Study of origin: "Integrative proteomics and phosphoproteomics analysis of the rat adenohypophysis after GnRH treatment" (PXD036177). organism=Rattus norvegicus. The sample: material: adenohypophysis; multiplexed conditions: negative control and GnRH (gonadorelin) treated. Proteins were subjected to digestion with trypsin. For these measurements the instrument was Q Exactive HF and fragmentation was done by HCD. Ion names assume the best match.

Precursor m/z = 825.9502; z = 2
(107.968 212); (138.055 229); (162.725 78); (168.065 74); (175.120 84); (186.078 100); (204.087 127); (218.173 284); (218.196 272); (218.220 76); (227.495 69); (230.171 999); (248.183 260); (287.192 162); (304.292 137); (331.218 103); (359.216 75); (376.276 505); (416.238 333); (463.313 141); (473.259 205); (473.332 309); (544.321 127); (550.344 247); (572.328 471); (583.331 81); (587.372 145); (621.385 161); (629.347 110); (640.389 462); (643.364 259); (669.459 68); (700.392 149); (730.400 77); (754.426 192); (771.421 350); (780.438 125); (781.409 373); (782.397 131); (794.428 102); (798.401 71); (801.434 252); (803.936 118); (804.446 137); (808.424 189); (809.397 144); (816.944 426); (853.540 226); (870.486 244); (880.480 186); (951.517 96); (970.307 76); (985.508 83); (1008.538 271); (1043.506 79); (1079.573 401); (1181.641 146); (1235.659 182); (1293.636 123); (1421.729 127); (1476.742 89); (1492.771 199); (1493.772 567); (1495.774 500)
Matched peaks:
- 376.28: y1
- 463.31: y2
- 550.34: y3
- 621.39: y4
- 781.41: y5
- 880.48: y6
- 951.52: y7
- 1008.54: y8
- 1079.57: y9
- 1235.66: y11
- 287.19: b1
- 416.24: b2
- 473.26: b3
- 572.33: b4
- 643.36: b5
- 700.39: b6
- 771.42: b7
- 870.49: b8
- 816.94: parent-H2O++
- 230.17: tag ion
ID: [+229.1629]-GEGVAGAVC[+57.0215]ASSK[+229.1629] (near certain)
Modified residues: a TMT 6/10/11-plex tag on the N-terminus, carbamidomethylation on C9 and a TMT 6/10/11-plex tag on K13
Molecular formula: C63[13C]8H121N17[15N]2O23S
Calculated monoisotopic mass: 1649.8813 Da
Bond coverage: 12 of 12
Taxon: Rattus norvegicus
Measured neutral mass: 1649.886 Da